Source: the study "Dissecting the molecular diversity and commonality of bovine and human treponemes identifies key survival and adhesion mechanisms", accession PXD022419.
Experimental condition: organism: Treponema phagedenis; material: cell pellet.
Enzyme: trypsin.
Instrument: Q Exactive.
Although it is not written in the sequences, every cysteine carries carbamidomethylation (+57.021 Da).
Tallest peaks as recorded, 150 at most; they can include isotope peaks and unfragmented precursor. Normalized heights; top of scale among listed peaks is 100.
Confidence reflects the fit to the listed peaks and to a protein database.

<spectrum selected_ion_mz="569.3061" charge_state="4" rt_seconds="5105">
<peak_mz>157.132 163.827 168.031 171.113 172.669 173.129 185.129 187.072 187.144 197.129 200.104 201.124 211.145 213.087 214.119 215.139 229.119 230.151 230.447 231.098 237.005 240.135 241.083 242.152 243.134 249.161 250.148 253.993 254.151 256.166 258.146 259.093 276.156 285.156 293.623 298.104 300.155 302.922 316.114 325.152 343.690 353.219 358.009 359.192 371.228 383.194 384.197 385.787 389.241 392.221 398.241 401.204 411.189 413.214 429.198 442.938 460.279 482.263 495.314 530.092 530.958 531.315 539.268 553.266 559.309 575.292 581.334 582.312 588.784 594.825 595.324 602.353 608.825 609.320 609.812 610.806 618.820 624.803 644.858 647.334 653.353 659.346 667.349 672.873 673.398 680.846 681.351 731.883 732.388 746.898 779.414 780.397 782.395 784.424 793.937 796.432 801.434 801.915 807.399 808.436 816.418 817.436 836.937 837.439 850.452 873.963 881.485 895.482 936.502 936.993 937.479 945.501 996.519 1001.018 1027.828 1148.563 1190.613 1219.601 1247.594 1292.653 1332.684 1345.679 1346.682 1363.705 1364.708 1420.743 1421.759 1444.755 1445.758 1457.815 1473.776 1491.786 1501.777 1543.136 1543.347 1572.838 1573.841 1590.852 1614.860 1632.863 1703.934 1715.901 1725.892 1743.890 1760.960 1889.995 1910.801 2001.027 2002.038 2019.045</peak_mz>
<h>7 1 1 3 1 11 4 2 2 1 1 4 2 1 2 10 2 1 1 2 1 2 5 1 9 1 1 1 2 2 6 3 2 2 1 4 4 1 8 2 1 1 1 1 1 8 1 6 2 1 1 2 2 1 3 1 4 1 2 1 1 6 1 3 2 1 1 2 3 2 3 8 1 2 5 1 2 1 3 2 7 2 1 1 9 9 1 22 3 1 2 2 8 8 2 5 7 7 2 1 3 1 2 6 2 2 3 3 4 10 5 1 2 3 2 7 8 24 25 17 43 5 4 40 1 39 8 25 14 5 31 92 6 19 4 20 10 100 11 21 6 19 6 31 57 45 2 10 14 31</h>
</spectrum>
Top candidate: unidentified